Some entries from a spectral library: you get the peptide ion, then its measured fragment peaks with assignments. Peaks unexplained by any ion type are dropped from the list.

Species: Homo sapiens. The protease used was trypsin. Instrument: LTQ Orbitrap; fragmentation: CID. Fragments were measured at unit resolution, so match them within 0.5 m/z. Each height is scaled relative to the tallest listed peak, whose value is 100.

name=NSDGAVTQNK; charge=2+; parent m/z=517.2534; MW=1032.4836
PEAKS
299.30|4% (b3-H2O)
371.40|22% (y3-H2O)
372.45|4% (y3-H2O isotope)
427.34|5% (b5-H2O)
428.27|5% (b5-NH3)
472.33|4% (y4-H2O)
473.29|7% (y4-NH3)
490.37|42% (y4)
508.31|100% (p-H2O++)
589.23|47% (y5)
590.36|6% (y5 isotope)
628.39|8% (b7-NH3)
717.50|23% (y7)
869.45|9% (b9-H2O)
Confidence: 0.99